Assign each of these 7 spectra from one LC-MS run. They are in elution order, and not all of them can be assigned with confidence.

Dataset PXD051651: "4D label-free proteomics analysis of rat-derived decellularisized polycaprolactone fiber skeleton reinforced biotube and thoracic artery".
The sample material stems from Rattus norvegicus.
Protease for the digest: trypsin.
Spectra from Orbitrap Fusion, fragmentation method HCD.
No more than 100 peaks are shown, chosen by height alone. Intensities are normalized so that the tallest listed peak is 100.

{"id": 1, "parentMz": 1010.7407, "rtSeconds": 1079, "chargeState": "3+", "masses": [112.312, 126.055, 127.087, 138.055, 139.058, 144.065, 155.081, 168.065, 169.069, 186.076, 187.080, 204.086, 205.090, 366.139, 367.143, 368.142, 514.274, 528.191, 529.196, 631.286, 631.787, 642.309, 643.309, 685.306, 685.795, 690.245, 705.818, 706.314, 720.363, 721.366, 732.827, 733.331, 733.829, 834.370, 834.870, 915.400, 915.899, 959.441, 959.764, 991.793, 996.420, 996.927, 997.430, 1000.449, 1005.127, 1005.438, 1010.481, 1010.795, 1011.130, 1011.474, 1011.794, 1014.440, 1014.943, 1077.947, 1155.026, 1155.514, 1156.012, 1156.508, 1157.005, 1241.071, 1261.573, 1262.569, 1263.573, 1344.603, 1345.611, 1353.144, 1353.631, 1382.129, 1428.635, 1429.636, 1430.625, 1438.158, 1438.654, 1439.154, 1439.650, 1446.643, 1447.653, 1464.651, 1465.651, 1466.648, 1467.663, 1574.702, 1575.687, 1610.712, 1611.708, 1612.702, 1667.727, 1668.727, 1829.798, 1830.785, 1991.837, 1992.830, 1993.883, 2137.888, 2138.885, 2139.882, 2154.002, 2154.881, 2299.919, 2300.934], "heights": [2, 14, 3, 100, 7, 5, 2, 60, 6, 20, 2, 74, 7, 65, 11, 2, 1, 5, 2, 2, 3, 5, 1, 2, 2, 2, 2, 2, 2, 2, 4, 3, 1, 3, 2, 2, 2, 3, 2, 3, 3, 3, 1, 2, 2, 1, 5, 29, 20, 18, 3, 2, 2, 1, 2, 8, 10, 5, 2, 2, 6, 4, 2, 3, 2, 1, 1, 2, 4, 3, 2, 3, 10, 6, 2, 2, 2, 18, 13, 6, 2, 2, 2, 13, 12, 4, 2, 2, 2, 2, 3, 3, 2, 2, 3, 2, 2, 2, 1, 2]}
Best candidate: N(+1768.64)FTAADWGHSR [fairly high]
Theoretical neutral mass: 3029.2031 Da | Mass error: -0.9 ppm | Observed mass: 3029.200 Da | Residues whose order the peaks leave open: N1-F2, T3-D6, W7-R11
Peaks accounted for: 642.31 = y5 | 1000.45 = y9 | 138.06 = oxonium HexNAc fragment | 144.07 = oxonium HexNAc fragment | 168.07 = oxonium HexNAc-2H2O | 186.08 = oxonium HexNAc-H2O | 204.09 = oxonium HexNAc | 366.14 = oxonium HexHexNAc | 528.19 = oxonium Hex2HexNAc | 631.29 = Y0 2+ | 732.83 = Y1 2+ | 834.37 = Y2 2+ | 915.40 = Y3 2+ | 996.42 = Y4 2+ | 1261.57 = Y0 | 1464.65 = Y1 | 1610.71 = Y1+Fuc | 1667.73 = Y2 | 1829.80 = Y3 | 1991.84 = Y4 | 139.06 = oxonium HexNAc fragment iso1 | 169.07 = oxonium HexNAc-2H2O iso1 | 187.08 = oxonium HexNAc-H2O iso1 | 205.09 = oxonium HexNAc iso1 | 367.14 = oxonium HexHexNAc iso1 | 368.14 = oxonium HexHexNAc iso2 | 529.20 = oxonium Hex2HexNAc iso1 | 631.79 = Y0 2+ iso1 | 643.31 = y5 iso1 | 733.33 = Y1 2+ iso1 | 733.83 = Y1 2+ iso2 | 834.87 = Y2 2+ iso1 | 915.90 = Y3 2+ iso1 | 996.93 = Y4 2+ iso1 | 997.43 = Y4 2+ iso2 | 1262.57 = Y0 iso1 | 1263.57 = Y0 iso2 | 1465.65 = Y1 iso1 | 1466.65 = Y1 iso2 | 1467.66 = Y1 iso3 | 1611.71 = Y1+Fuc iso1 | 1612.70 = Y1+Fuc iso2 | 1668.73 = Y2 iso1 | 1992.83 = Y4 iso1

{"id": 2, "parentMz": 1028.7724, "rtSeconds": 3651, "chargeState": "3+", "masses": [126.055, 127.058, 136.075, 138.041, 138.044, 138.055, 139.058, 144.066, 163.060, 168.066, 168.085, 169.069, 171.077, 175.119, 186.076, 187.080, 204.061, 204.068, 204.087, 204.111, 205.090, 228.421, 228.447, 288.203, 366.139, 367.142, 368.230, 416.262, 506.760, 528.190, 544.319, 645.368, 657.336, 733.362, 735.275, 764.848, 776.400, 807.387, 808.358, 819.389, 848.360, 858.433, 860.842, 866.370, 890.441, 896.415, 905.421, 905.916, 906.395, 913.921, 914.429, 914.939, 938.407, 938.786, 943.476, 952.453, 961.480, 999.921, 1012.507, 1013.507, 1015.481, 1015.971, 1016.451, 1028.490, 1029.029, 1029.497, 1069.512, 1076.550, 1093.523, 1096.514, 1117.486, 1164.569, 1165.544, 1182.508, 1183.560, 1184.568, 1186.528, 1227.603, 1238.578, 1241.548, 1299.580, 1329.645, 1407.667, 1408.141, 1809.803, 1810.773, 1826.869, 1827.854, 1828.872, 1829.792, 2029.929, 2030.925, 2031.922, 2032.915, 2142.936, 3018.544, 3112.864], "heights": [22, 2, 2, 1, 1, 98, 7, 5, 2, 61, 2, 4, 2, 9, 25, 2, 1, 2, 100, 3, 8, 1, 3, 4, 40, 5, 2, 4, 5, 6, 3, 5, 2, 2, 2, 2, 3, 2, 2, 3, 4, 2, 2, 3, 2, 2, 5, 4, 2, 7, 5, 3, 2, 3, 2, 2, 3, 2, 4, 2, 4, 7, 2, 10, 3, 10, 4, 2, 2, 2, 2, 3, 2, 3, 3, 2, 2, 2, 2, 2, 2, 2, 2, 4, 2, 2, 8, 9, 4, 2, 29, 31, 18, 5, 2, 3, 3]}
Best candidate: GTFTDC(+57.02)ALAN(+1257.45)MTQQIR [fairly high]
Theoretical neutral mass: 3083.2945 Da | Mass error: +0.3 ppm | Observed mass: 3083.295 Da | Residues whose order the peaks leave open: G1-L8
Peaks accounted for: 175.12 = y1 | 288.20 = y2 | 416.26 = y3 | 544.32 = y4 | 645.37 = y5 | 776.40 = y6 | 890.44 = y7 | 961.48 = y8 | 866.37 = b8 | 1182.51 = b11 | 943.48 = y8-H2O | 735.28 = b7-H2O | 848.36 = b8-H2O | 138.06 = oxonium HexNAc fragment | 144.07 = oxonium HexNAc fragment | 168.07 = oxonium HexNAc-2H2O | 186.08 = oxonium HexNAc-H2O | 204.09 = oxonium HexNAc | 366.14 = oxonium HexHexNAc | 528.19 = oxonium Hex2HexNAc | 913.92 = Y0 2+ | 1015.48 = Y1 2+ | 1826.87 = Y0 | 2029.93 = Y1 | 139.06 = oxonium HexNAc fragment iso1 | 169.07 = oxonium HexNAc-2H2O iso1 | 187.08 = oxonium HexNAc-H2O iso1 | 205.09 = oxonium HexNAc iso1 | 367.14 = oxonium HexHexNAc iso1 | 914.43 = Y0 2+ iso1 | 2030.93 = Y1 iso1 | 2031.92 = Y1 iso2 | 2032.92 = Y1 iso3

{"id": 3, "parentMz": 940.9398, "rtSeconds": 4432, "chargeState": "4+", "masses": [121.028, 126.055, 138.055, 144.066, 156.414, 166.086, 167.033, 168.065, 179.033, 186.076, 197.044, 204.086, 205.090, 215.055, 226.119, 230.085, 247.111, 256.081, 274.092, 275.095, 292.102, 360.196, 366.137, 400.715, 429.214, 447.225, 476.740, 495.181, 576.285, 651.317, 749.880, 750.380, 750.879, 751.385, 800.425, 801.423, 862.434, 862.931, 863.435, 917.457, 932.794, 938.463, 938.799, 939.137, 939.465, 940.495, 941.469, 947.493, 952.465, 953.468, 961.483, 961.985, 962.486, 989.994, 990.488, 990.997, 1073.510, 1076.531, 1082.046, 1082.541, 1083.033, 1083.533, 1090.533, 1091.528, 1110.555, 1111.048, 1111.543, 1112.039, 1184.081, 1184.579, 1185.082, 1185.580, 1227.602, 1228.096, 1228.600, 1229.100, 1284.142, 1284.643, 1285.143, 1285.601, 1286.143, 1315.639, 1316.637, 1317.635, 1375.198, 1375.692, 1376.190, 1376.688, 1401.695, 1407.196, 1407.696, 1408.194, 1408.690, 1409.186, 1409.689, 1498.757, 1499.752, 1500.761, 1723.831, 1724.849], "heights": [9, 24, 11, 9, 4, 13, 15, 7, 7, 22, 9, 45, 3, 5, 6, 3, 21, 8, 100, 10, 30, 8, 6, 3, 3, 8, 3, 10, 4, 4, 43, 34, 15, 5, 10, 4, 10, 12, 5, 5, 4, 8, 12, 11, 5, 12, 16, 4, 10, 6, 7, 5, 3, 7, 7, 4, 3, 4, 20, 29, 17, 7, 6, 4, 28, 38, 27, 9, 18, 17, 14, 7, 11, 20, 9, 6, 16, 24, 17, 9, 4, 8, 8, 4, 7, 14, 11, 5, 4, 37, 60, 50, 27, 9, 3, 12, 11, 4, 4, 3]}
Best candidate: VM(+15.99)LSFGPSGPTPQPPEVEFPSSRPEK with O-linked sugar of composition HexNAc1Hex1NeuAc2 (+947.323 Da) (unlocalised) [fairly high]
Observed mass: 3759.730 Da
Peaks accounted for: 800.43 = y7 | 400.72 = y7 2+ | 947.49 = y8 | 1076.53 = y9 | 1401.70 = y12 | 1498.76 = y13 | 749.88 = y13 2+ | 862.43 = y15 2+ | 961.48 = y17 2+ | 989.99 = y18 2+ | 1082.05 = y20 2+ | 1110.56 = y21 2+ | 1184.08 = y22 2+ | 1227.60 = y23 2+ | 1284.14 = y24 2+ | 247.11 = b2 | 360.20 = b3 | 447.23 = b4 | 651.32 = b6 | 1090.53 = b11 | 1315.64 = b13 | 1073.51 = y20-NH3 2+ | 429.21 = b4-H2O | 576.29 = b5-H2O | 138.06 = oxonium HexNAc fragment | 144.07 = oxonium HexNAc fragment | 168.07 = oxonium HexNAc-2H2O | 186.08 = oxonium HexNAc-H2O | 204.09 = oxonium HexNAc | 274.09 = oxonium NeuAc-H2O | 292.10 = oxonium NeuAc | 366.14 = oxonium HexHexNAc | 938.46 = Y0 3+ | 1407.20 = Y0 2+ | 226.12 = int(PQ) | 205.09 = oxonium HexNAc iso1 | 275.10 = oxonium NeuAc-H2O iso1 | 750.38 = y13 2+ iso1 | 750.88 = y13 2+ iso2 | 751.39 = y13 2+ iso3 | 801.42 = y7 iso1 | 862.93 = y15 2+ iso1 | 863.44 = y15 2+ iso2 | 938.80 = Y0 3+ iso1 | 939.14 = Y0 3+ iso2 | 939.47 = Y0 3+ iso3 | 961.99 = y17 2+ iso1 | 962.49 = y17 2+ iso2 | 990.49 = y18 2+ iso1 | 991.00 = y18 2+ iso2 | 1082.54 = y20 2+ iso1 | 1091.53 = b11 iso1 | 1111.05 = y21 2+ iso1 | 1111.54 = y21 2+ iso2 | 1112.04 = y21 2+ iso3 | 1184.58 = y22 2+ iso1 | 1185.08 = y22 2+ iso2 | 1185.58 = y22 2+ iso3 | 1228.10 = y23 2+ iso1 | 1228.60 = y23 2+ iso2 | 1229.10 = y23 2+ iso3 | 1284.64 = y24 2+ iso1 | 1285.14 = y24 2+ iso2 | 1316.64 = b13 iso1 | 1317.64 = b13 iso2 | 1407.70 = Y0 2+ iso1 | 1408.19 = Y0 2+ iso2 | 1408.69 = Y0 2+ iso3 | 1499.75 = y13 iso1 | 1500.76 = y13 iso2

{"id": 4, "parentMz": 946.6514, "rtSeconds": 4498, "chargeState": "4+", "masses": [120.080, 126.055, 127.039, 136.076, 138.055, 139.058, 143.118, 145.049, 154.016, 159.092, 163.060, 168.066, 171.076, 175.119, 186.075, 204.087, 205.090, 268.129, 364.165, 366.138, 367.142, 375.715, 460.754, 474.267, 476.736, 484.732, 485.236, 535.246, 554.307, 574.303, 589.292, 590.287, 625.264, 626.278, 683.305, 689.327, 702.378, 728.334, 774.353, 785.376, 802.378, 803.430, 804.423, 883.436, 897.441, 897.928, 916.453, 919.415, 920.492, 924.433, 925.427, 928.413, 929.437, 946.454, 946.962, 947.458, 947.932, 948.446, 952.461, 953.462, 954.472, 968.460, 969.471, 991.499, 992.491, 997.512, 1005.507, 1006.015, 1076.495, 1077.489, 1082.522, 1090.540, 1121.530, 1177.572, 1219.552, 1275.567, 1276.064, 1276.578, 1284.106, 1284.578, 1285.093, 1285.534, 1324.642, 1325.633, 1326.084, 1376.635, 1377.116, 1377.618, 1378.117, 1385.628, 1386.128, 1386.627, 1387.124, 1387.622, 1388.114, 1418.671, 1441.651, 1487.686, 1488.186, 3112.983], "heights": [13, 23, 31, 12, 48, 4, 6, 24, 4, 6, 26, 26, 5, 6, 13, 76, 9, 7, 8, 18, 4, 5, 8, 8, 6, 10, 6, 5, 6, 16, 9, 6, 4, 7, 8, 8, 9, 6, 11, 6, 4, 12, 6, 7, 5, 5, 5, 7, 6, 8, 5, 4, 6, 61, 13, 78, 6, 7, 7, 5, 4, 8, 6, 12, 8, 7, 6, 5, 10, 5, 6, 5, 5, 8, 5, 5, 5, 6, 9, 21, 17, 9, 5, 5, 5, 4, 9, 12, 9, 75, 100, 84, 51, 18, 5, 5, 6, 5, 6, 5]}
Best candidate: GNYGWQAGNHSAFWGMTLDEGIR, glycosylated (about 1216 Da of glycan, composition uncertain) [fairly high]
Observed mass: 3782.576 Da
Peaks accounted for: 175.12 = y1 | 474.27 = y4 | 589.29 = y5 | 702.38 = y6 | 803.43 = y7 | 991.50 = y9 | 1177.57 = y10 | 1324.64 = y11 | 916.45 = y8-H2O | 689.33 = y12-H2O 2+ | 138.06 = oxonium HexNAc fragment | 168.07 = oxonium HexNAc-2H2O | 186.08 = oxonium HexNAc-H2O | 204.09 = oxonium HexNAc | 366.14 = oxonium HexHexNAc | 1385.63 = Y1 2+ | 120.08 = F immonium | 136.08 = Y immonium | 159.09 = W immonium | 139.06 = oxonium HexNAc fragment iso1 | 205.09 = oxonium HexNAc iso1 | 367.14 = oxonium HexHexNAc iso1 | 1386.13 = Y1 2+ iso1 | 1386.63 = Y1 2+ iso2 | 1387.12 = Y1 2+ iso3

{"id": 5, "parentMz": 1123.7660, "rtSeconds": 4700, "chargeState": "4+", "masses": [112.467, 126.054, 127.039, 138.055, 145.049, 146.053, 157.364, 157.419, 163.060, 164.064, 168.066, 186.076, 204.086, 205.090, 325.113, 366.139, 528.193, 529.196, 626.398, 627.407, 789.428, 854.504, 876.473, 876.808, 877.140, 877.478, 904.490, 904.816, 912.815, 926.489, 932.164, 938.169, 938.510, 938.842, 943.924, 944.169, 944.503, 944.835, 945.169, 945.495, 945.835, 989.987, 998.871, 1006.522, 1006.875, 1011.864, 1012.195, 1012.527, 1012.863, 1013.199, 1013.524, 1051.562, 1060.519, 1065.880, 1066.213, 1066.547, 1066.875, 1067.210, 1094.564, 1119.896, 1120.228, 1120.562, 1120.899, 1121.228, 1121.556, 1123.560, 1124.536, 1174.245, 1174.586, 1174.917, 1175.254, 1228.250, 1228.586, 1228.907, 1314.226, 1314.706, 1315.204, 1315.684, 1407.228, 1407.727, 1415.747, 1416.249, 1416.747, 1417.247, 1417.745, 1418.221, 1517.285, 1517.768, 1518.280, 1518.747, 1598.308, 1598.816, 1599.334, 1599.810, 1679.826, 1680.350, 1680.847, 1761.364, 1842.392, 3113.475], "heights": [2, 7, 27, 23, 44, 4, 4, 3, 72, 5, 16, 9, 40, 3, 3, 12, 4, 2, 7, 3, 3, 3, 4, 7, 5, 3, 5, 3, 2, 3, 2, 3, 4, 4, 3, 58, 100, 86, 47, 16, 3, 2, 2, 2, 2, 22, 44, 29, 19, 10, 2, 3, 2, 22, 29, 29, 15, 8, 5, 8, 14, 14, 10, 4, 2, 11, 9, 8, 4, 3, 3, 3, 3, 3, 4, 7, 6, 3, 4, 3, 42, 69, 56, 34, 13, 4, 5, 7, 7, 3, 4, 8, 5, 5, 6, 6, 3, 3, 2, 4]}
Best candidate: VLN(+1864.63)LSHC(+57.02)LLGSSNQHLLDGLPALR [fairly high]
Theoretical neutral mass: 4491.0355 Da | Mass error: -0.1 ppm | Observed mass: 4491.035 Da | Residues whose order the peaks leave open: V1-L4, S5-L9, G10-L16, L17-D18, G19-R24
Peaks accounted for: 626.40 = y6 | 854.50 = y8 | 789.43 = y15 2+ | 1094.56 = y20 2+ | 1415.75 = y13-H2O | 138.06 = oxonium HexNAc fragment | 168.07 = oxonium HexNAc-2H2O | 186.08 = oxonium HexNAc-H2O | 204.09 = oxonium HexNAc | 366.14 = oxonium HexHexNAc | 528.19 = oxonium Hex2HexNAc | 876.47 = Y0 3+ | 944.17 = Y1 3+ | 1011.86 = Y2 3+ | 1065.88 = Y3 3+ | 1119.90 = Y4 3+ | 1314.23 = Y0 2+ | 1517.29 = Y2 2+ | 1598.31 = Y3 2+ | 205.09 = oxonium HexNAc iso1 | 529.20 = oxonium Hex2HexNAc iso1 | 627.41 = y6 iso1 | 876.81 = Y0 3+ iso1 | 877.14 = Y0 3+ iso2 | 877.48 = Y0 3+ iso3 | 944.50 = Y1 3+ iso1 | 944.84 = Y1 3+ iso2 | 945.17 = Y1 3+ iso3 | 1012.20 = Y2 3+ iso1 | 1012.53 = Y2 3+ iso2 | 1012.86 = Y2 3+ iso3 | 1066.21 = Y3 3+ iso1 | 1066.55 = Y3 3+ iso2 | 1066.88 = Y3 3+ iso3 | 1120.23 = Y4 3+ iso1 | 1120.56 = Y4 3+ iso2 | 1120.90 = Y4 3+ iso3 | 1416.75 = y13-H2O iso1 | 1417.75 = y13-H2O iso2 | 1598.82 = Y3 2+ iso1

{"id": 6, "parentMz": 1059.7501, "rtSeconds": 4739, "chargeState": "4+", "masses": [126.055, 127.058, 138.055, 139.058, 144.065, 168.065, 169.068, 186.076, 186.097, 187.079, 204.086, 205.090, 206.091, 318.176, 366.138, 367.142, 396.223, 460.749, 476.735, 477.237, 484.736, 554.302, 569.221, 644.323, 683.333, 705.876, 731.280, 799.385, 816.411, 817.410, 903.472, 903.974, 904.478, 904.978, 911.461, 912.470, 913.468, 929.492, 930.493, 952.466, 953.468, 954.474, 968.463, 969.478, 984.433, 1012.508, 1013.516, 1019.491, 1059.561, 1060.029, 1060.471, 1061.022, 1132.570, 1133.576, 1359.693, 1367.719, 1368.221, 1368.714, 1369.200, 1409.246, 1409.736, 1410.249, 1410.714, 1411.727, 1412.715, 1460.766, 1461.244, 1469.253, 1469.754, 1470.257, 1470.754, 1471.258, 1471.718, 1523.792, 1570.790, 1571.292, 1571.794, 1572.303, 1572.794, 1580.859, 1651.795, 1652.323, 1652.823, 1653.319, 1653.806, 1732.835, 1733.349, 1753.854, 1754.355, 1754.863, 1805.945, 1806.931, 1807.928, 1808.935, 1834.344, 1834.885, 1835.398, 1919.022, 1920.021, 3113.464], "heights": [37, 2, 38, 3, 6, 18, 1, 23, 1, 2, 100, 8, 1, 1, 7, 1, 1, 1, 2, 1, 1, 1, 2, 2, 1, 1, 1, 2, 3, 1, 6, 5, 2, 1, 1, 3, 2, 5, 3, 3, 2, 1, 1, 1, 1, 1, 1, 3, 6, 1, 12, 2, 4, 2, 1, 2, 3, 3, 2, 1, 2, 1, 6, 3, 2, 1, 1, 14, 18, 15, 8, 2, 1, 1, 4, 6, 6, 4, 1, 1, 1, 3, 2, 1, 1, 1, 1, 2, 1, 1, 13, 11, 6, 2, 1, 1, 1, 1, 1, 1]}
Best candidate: ISDTN(+1501.56)ITAIPQGLPTSISELHLDGNK [fairly high]
Theoretical neutral mass: 4234.9738 Da | Mass error: -0.6 ppm | Observed mass: 4234.971 Da | Residues whose order the peaks leave open: I1-I6, T7-A8, P10-L13, P14-I17, S18-D23, G24-K26
Peaks accounted for: 318.18 = y3 | 1012.51 = y9 | 1410.71 = y13 | 705.88 = y13 2+ | 1805.95 = y17 | 903.47 = y17 2+ | 1919.02 = y18 | 644.32 = b6 | 816.41 = b8 | 929.49 = b9 | 554.30 = y10-H2O 2+ | 799.39 = b8-NH3 | 912.47 = b9-NH3 | 138.06 = oxonium HexNAc fragment | 144.07 = oxonium HexNAc fragment | 168.07 = oxonium HexNAc-2H2O | 186.08 = oxonium HexNAc-H2O | 204.09 = oxonium HexNAc | 366.14 = oxonium HexHexNAc | 1367.72 = Y0 2+ | 1469.25 = Y1 2+ | 1570.79 = Y2 2+ | 1651.80 = Y3 2+ | 396.22 = int(IPQG) | 139.06 = oxonium HexNAc fragment iso1 | 169.07 = oxonium HexNAc-2H2O iso1 | 187.08 = oxonium HexNAc-H2O iso1 | 205.09 = oxonium HexNAc iso1 | 206.09 = oxonium HexNAc iso2 | 367.14 = oxonium HexHexNAc iso1 | 817.41 = b8 iso1 | 903.97 = y17 2+ iso1 | 904.48 = y17 2+ iso2 | 904.98 = y17 2+ iso3 | 913.47 = b9-NH3 iso1 | 930.49 = b9 iso1 | 1013.52 = y9 iso1 | 1368.22 = Y0 2+ iso1 | 1368.71 = Y0 2+ iso2 | 1411.73 = y13 iso1 | 1469.75 = Y1 2+ iso1 | 1470.26 = Y1 2+ iso2 | 1470.75 = Y1 2+ iso3 | 1571.29 = Y2 2+ iso1 | 1571.79 = Y2 2+ iso2 | 1572.30 = Y2 2+ iso3 | 1920.02 = y18 iso1

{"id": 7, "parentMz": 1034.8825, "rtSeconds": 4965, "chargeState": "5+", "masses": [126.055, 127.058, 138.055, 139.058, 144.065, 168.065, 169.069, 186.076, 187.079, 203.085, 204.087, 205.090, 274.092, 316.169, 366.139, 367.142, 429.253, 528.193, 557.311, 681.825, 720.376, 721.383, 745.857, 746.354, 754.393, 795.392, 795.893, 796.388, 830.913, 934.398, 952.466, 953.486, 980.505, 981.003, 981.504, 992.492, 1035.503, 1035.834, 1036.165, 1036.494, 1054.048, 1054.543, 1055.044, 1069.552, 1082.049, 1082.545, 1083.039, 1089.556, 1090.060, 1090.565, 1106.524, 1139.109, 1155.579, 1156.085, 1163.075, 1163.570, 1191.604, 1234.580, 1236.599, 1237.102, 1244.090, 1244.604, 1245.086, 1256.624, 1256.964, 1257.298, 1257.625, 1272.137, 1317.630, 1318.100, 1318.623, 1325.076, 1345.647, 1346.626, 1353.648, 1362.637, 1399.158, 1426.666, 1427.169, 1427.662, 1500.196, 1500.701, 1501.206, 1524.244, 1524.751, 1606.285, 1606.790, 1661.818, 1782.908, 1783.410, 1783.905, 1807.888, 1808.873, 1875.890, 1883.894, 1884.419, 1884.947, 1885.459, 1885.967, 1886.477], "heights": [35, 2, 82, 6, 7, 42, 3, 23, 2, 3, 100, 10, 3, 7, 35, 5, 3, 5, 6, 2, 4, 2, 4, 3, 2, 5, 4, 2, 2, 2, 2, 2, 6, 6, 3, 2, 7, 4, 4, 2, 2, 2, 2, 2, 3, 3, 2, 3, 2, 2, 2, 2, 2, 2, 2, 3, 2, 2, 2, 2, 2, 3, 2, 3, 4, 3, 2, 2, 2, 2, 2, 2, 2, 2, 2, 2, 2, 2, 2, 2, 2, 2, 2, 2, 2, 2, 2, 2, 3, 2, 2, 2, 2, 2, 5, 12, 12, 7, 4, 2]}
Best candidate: none found
Observed mass: 5169.376 Da